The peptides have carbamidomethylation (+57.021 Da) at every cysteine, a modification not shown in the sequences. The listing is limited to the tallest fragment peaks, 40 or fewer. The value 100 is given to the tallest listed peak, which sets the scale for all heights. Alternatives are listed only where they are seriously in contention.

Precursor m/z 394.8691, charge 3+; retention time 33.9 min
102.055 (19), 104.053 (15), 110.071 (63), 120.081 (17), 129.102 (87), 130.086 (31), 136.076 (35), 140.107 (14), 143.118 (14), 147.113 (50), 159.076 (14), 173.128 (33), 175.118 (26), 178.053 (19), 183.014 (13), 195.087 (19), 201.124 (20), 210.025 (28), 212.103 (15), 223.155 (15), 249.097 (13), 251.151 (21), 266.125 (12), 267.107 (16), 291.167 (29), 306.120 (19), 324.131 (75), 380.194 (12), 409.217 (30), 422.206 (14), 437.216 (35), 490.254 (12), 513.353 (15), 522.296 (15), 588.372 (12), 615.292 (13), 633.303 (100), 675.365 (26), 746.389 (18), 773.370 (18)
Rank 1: LGEHIPNMGSK (very strong)
PTMs: none
Molecular formula: C50H83N15O16S
Calculated mass: 1181.5863 Da
Precursor error: -0.7 ppm
Matched intensity: 59%
Residues whose order the peaks leave open: L1-H4, P6-N7, G9-S10
Ions assigned:
imm E 102.055
imm M 104.053
imm H 110.071
y1-H2O 129.102
y1-NH3 130.086
a2 143.118
y1 147.113
y3 291.167
internal GEH-H2O 306.120
internal GEH 324.131
internal EHI 380.194
a4 409.217
y4 422.206
b4 437.216
y6-H2O 615.292
y6 633.303
y7 746.389

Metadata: Digestion was done with trypsin. Acquisition details: instrument Q Exactive, fragmentation HCD.